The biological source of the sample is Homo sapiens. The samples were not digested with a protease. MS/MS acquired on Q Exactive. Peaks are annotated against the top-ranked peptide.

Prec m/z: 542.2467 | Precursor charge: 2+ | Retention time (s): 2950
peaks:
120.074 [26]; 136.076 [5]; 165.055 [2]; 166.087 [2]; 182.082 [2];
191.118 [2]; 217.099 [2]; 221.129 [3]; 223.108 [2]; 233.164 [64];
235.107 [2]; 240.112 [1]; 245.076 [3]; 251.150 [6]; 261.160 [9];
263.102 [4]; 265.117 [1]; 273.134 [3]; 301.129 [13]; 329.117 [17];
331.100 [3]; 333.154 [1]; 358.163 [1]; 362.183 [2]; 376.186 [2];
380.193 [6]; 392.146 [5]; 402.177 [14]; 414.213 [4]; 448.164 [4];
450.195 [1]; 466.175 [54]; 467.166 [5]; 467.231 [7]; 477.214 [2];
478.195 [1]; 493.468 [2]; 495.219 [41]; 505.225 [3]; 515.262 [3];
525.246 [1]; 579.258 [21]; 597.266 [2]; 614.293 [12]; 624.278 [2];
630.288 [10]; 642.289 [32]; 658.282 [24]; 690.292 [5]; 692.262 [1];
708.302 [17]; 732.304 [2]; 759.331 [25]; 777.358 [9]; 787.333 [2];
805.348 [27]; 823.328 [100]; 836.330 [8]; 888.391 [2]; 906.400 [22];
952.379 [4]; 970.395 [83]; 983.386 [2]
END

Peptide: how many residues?
It has 8 residues.

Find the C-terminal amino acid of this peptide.
Methionine (M).

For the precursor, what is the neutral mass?
(m/z − 1.00728) × 2 = 1082.479 Da.

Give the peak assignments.
823.33 → y6
970.40 → y7
233.16 → a2
466.18 → y3
495.22 → int(DEIH)
759.33 → y6-CH4SO
906.40 → y7-CH4SO
579.26 → y4
329.12 → y2
708.30 → y5
402.18 → y3-CH4SO
301.13 → int(HY)
261.16 → b2
380.19 → int(EIH)
251.15 → int(IH)
690.29 → y5-H2O
392.15 → int(FDE)
136.08 → Y immonium
448.16 → y3-H2O
414.21 → int(IHY)
263.10 → int(FD)
952.38 → y7-H2O
515.26 → y4-CH4SO
505.23 → b4
273.13 → int(HY-CO)
245.08 → int(DE)
376.19 → b3
362.18 → int(EIH-H2O)
235.11 → int(FD-CO)
265.12 → y2-CH4SO
358.16 → int(DEI)

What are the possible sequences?
IFDEIHYM(+15.99)
ID confidence: almost certain

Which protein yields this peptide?
Exosome RNA helicase MTR4 (MTREX, P42285), residues 250 to 257.